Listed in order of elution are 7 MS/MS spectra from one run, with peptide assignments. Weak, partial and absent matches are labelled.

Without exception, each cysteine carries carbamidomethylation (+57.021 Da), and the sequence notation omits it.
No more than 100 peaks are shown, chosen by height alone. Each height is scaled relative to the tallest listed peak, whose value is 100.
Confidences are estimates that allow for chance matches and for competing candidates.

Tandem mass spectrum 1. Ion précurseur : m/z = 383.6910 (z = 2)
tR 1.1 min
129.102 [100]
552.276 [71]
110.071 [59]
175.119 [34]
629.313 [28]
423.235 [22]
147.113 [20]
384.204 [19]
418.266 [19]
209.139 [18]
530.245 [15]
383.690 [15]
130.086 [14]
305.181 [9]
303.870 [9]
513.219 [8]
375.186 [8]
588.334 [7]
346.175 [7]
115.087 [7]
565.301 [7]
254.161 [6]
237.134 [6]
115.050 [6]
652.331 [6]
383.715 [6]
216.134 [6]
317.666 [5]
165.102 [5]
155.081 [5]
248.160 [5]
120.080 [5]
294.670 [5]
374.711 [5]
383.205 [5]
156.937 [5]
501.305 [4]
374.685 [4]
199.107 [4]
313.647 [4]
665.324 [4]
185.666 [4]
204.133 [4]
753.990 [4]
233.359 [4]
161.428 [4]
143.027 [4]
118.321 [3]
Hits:
- GGSM[Oxidation]LGTK | 0.99
Mods: oxidation on M4 | Bond coverage: 6 of 7 | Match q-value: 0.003
What each peak is: 129.102 -> y1-H2O, 147.113 -> y1, 418.266 -> y4, 383.690 -> parent 2+, 130.086 -> y1-NH3, 305.181 -> y3, 588.334 -> y6-CH4SO, 346.175 -> y7-H2O 2+, 565.301 -> y5, 115.050 -> b2, 652.331 -> y6, 317.666 -> y6-H2O 2+, 248.160 -> y2, 501.305 -> y5-CH4SO, 374.685 -> parent-H2O 2+

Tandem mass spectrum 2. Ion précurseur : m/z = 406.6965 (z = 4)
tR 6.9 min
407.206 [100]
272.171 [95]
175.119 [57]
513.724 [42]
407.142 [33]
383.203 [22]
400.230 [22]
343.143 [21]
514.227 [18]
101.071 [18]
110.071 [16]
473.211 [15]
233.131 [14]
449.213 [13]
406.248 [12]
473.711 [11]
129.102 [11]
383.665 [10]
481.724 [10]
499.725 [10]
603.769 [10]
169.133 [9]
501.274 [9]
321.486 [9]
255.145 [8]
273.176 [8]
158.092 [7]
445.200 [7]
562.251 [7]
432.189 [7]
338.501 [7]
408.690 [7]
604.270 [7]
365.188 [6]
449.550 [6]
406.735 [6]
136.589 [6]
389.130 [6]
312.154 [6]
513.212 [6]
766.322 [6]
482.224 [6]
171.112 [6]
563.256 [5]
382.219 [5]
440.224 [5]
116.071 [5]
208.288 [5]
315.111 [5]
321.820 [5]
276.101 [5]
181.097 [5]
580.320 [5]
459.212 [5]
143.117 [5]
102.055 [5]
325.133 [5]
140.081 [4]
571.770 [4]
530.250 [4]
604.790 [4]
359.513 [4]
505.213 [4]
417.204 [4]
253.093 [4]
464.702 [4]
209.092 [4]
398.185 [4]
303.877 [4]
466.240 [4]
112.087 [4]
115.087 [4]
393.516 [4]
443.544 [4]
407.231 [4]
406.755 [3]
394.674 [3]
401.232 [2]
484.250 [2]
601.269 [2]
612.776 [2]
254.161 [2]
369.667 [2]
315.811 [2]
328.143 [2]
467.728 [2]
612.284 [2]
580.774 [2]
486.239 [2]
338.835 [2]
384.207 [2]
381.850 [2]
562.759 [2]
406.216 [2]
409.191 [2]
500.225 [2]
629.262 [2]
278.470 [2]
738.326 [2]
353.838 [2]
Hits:
- M[Oxidation]LHDNRNEPTQPR | 0.99
Mods: oxidation on M1 | Bond coverage: 7 of 12 | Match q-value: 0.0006
What each peak is: 272.171 -> y2, 175.119 -> y1, 513.724 -> b8 2+, 383.203 -> y3-NH3, 400.230 -> y3, 514.227 -> b8 2+ iso1, 101.071 -> Imm-Q, 110.071 -> Imm-H, 233.131 -> a2, 449.213 -> b4-CH4SO, 383.665 -> b6-NH3 2+, 603.769 -> b10-H2O 2+, 501.274 -> y4, 255.145 -> y2-NH3, 273.176 -> y2 iso1, 158.092 -> y1-NH3, 562.251 -> b9 2+, 604.270 -> b10-H2O 2+ iso1, 136.589 -> y2 2+, 513.212 -> b4, 766.322 -> b6-NH3, 563.256 -> b5-CH4SO, 382.219 -> y3-H2O, 580.320 -> y5-H2O, 102.055 -> Imm-E, 604.790 -> y10-H2O 2+, 505.213 -> b8-NH3 2+, 253.093 -> internal HD, 398.185 -> b3, 112.087 -> Imm-R-NH3, 401.232 -> y3 iso1, 484.250 -> y4-NH3, 612.776 -> b10 2+, 254.161 -> y2-H2O, 384.207 -> y3-NH3 iso1

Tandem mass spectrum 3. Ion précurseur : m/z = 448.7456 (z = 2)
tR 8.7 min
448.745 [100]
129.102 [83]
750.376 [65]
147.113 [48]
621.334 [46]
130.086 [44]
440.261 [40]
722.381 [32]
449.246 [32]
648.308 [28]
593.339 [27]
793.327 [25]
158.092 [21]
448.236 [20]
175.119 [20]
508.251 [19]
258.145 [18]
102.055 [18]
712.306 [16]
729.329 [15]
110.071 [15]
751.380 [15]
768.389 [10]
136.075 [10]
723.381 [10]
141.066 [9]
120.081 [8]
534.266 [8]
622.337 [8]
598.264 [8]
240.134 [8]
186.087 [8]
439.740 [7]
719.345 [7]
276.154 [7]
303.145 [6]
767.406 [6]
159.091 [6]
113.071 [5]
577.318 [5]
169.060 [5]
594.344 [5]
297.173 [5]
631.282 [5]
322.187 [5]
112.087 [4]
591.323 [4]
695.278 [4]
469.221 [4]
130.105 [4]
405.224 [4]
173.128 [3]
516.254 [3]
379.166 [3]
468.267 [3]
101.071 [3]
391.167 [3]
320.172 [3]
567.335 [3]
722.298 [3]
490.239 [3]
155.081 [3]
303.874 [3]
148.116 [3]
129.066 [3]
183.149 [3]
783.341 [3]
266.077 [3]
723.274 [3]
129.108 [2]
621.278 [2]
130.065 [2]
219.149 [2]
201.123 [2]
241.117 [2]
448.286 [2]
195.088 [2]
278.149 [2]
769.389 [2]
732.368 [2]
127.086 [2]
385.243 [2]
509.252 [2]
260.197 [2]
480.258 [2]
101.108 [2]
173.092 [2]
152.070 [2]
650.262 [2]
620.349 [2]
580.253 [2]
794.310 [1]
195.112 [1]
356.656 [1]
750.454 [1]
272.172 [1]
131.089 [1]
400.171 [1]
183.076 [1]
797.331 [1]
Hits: unassigned
A peptide near this m/z would explain some peaks: NANEM[Oxidation]FR/2 at m/z 449.20, with 175.119 -> y1, 186.087 -> b2, 322.187 -> y2, 469.221 -> y3, 598.264 -> y4, 712.306 -> y5, 723.274 -> b6, 783.341 -> y6

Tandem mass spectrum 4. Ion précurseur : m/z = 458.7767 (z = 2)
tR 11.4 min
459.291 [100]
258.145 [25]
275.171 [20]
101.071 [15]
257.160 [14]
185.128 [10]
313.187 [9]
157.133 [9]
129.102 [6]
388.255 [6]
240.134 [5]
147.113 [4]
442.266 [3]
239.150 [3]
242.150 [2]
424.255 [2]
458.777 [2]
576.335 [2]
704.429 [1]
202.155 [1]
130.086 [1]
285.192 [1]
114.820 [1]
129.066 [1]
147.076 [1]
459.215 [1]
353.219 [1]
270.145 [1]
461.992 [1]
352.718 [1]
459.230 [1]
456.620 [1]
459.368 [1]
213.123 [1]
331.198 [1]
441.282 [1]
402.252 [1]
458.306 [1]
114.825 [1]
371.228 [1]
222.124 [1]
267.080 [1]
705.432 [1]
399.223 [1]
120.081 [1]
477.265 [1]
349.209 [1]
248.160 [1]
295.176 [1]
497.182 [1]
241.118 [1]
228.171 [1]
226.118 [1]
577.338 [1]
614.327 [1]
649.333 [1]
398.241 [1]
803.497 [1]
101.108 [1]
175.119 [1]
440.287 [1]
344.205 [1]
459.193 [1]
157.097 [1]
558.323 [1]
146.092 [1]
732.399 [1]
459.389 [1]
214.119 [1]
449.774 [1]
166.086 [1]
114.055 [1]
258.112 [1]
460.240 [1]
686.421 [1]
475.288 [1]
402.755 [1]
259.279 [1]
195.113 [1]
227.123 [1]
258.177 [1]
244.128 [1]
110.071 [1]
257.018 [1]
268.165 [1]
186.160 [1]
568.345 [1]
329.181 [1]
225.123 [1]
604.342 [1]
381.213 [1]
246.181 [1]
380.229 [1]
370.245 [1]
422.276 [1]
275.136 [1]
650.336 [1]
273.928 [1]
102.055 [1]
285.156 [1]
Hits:
- [Acetyl]-AVKVQTTK | 0.90
Mods: acetylation on the N-terminus | Bond coverage: 7 of 7 | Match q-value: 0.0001
What each peak is: 101.071 -> Imm-Q, 185.128 -> a2, 129.102 -> y1-H2O, 147.113 -> y1, 458.777 -> parent 2+, 576.335 -> y5, 704.429 -> y6, 130.086 -> y1-NH3, 352.718 -> y6 2+, 213.123 -> b2, 331.198 -> y3-H2O, 402.252 -> y7 2+, 705.432 -> y6 iso1, 477.265 -> y4, 349.209 -> y3, 248.160 -> y2, 577.338 -> y5 iso1, 803.497 -> y7, 101.108 -> Imm-K, 440.287 -> b4, 344.205 -> y6-NH3 2+, 558.323 -> y5-H2O, 449.774 -> parent-H2O 2+, 114.055 -> b1, 686.421 -> y6-H2O, 402.755 -> y7 2+ iso1, 195.113 -> b2-H2O, 568.345 -> b5, 422.276 -> b4-H2O

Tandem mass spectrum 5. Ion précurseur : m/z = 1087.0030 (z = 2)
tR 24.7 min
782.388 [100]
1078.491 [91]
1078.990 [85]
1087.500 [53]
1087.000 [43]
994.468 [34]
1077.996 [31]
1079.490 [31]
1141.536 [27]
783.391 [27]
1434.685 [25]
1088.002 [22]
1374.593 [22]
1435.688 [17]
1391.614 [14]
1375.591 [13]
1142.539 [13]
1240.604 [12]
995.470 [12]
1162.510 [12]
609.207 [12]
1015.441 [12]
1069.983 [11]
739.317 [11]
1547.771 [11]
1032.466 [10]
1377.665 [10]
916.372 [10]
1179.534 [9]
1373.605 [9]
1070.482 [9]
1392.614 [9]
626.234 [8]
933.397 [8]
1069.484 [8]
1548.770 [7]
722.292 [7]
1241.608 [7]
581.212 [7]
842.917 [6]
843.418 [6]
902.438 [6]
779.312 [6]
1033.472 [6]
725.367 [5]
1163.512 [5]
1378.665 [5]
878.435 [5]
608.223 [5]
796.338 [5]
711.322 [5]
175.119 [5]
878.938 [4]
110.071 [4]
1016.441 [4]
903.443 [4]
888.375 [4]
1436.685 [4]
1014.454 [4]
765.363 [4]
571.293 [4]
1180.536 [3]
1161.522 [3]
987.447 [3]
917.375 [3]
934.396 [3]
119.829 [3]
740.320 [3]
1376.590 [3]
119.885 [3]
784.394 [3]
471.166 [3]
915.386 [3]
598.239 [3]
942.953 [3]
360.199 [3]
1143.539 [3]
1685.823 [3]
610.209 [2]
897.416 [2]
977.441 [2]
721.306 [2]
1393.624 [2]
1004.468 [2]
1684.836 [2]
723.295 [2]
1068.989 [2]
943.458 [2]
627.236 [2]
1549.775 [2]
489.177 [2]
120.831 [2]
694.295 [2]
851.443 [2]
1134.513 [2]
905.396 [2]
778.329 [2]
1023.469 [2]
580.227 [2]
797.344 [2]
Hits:
- QCEAHLGHVFPDGPGPNGQR | 0.99
Mods: only the fixed ones | Bond coverage: 15 of 19 | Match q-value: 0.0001
What each peak is: 782.388 -> y8, 1078.491 -> parent-NH3 2+, 1078.990 -> parent-NH3 2+ iso1, 1087.500 -> parent 2+ iso1, 1087.000 -> parent 2+, 994.468 -> y10, 1077.996 -> parent-H2O 2+, 1079.490 -> parent-NH3 2+ iso2, 1141.536 -> y11, 783.391 -> y8 iso1, 1434.685 -> y14, 1088.002 -> parent 2+ iso2, 1374.593 -> b12-NH3, 1435.688 -> y14 iso1, 1391.614 -> b12, 1375.591 -> b12-NH3 iso1, 1142.539 -> y11 iso1, 1240.604 -> y12, 995.470 -> y10 iso1, 1162.510 -> b10-NH3, 609.207 -> b5-NH3, 1015.441 -> b9-NH3, 739.317 -> b6, 1547.771 -> y15, 1032.466 -> b9, 1377.665 -> y13, 916.372 -> b8-NH3, 1179.534 -> b10, 1373.605 -> b12-H2O, 1392.614 -> b12 iso1, 626.234 -> b5, 933.397 -> b8, 1548.770 -> y15 iso1, 722.292 -> b6-NH3, 1241.608 -> y12 iso1, 842.917 -> y16 2+, 843.418 -> y16 2+ iso1, 779.312 -> b7-NH3, 1033.472 -> b9 iso1, 725.367 -> y7, 1163.512 -> b10-NH3 iso1, 1378.665 -> y13 iso1, 878.435 -> y17 2+, 608.223 -> b5-H2O, 796.338 -> b7, 711.322 -> a6, 175.119 -> y1, 878.938 -> y17 2+ iso1, 110.071 -> Imm-H, 1016.441 -> b9-NH3 iso1, 1436.685 -> y14 iso2, 1014.454 -> b9-H2O, 765.363 -> y8-NH3, 571.293 -> y5, 1180.536 -> b10 iso1, 1161.522 -> b10-H2O, 917.375 -> b8-NH3 iso1, 934.396 -> b8 iso1, 740.320 -> b6 iso1, 1376.590 -> b12-NH3 iso2, 784.394 -> y8 iso2, 471.166 -> b4-H2O, 915.386 -> b8-H2O, 598.239 -> a5, 942.953 -> y18 2+, 360.199 -> y3, 1143.539 -> y11 iso2, 610.209 -> b5-NH3 iso1, 897.416 -> y9, 977.441 -> y10-NH3, 721.306 -> b6-H2O, 1393.624 -> b12 iso2, 1004.468 -> a9, 1684.836 -> y16, 723.295 -> b6-NH3 iso1, 943.458 -> y18 2+ iso1, 627.236 -> b5 iso1, 1549.775 -> y15 iso2, 489.177 -> b4, 778.329 -> b7-H2O, 797.344 -> b7 iso1

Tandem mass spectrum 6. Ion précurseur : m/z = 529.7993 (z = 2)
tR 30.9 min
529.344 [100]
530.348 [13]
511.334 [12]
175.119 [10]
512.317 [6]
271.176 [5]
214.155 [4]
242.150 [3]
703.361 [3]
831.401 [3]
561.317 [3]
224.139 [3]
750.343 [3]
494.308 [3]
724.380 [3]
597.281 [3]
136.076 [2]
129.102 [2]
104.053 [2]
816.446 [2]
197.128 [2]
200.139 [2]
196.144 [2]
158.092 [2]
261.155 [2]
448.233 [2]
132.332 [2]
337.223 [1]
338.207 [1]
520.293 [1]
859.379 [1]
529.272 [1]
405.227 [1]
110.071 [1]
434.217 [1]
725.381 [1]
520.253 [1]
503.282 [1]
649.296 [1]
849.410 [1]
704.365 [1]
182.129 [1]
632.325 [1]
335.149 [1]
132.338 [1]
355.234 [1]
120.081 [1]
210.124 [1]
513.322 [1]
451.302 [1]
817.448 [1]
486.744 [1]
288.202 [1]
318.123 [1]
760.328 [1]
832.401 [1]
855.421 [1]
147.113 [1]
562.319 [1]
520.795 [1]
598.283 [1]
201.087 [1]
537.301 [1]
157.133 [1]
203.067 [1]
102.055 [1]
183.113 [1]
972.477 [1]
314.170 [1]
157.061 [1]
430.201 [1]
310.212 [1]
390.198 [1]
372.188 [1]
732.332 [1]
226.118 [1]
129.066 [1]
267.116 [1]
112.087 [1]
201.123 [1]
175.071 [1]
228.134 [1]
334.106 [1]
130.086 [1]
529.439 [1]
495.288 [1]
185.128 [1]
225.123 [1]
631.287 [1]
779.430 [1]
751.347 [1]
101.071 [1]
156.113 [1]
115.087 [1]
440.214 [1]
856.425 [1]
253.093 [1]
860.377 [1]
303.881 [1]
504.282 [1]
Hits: unidentified

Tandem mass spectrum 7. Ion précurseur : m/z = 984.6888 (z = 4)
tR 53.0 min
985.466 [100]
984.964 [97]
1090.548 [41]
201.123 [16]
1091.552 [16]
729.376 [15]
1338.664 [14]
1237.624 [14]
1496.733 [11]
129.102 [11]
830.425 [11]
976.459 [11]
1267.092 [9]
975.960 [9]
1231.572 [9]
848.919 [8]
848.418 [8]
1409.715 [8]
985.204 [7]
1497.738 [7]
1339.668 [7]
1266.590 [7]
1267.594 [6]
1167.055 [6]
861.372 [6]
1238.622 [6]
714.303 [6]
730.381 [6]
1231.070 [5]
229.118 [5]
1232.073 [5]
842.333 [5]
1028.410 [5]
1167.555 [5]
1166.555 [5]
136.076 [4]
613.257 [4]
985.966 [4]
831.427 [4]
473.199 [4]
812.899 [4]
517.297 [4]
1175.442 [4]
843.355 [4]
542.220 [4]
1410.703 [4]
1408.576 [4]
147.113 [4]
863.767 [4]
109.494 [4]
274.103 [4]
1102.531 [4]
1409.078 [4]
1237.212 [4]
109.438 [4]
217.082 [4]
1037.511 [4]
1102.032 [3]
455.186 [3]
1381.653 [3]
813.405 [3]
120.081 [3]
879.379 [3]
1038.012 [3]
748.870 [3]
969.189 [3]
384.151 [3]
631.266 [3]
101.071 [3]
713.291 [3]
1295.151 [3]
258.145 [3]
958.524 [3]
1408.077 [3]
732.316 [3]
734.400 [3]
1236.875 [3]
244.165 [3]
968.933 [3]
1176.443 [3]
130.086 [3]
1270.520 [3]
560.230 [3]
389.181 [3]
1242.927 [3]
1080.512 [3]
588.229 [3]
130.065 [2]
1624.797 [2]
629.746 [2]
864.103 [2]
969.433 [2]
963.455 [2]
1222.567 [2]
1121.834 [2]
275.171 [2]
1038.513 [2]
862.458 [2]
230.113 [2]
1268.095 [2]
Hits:
- DLSEMHEWM[Oxidation]TQAEEEYLERDFEYKTPDELQK | 0.99
Mods: oxidation on M9 | Bond coverage: 17 of 30 | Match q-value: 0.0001
What each peak is: 201.123 -> a2, 729.376 -> y6, 129.102 -> y1-H2O, 830.425 -> y7, 1267.092 -> y20 2+ iso1, 1231.572 -> y19 2+ iso1, 1266.590 -> y20 2+, 1267.594 -> y20 2+ iso2, 1167.055 -> y18 2+ iso1, 730.381 -> y6 iso1, 1231.070 -> y19 2+, 229.118 -> b2, 1232.073 -> y19 2+ iso2, 842.333 -> b7, 1028.410 -> b8, 1167.555 -> y18 2+ iso2, 1166.555 -> y18 2+, 136.076 -> Imm-Y, 831.427 -> y7 iso1, 517.297 -> y4, 1175.442 -> b9, 1408.576 -> b22 2+ iso1, 147.113 -> y1, 1102.531 -> y17 2+ iso1, 1409.078 -> b22 2+ iso2, 1037.511 -> y16 2+, 1102.032 -> y17 2+, 120.081 -> Imm-F, 1038.012 -> y16 2+ iso1, 101.071 -> Imm-Q, 713.291 -> b6, 258.145 -> y2-NH3, 958.524 -> y8, 1408.077 -> b22 2+, 1176.443 -> b9 iso1, 130.086 -> y1-NH3, 588.229 -> b9 2+, 629.746 -> b10-H2O 2+, 1222.567 -> y19-NH3 2+, 275.171 -> y2, 1038.513 -> y16 2+ iso2, 1268.095 -> y20 2+ iso3

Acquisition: The sample was taken from Homo sapiens. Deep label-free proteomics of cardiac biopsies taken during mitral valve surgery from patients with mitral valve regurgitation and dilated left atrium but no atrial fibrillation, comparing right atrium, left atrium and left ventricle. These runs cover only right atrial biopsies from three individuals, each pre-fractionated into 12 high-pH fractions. Sample conditions: material: right atrium biopsy; clinical group: mitral valve regurgitation; fraction: 8. Peptides were generated by digestion with trypsin. Mass spectrometer Q Exactive, fragmentation HCD.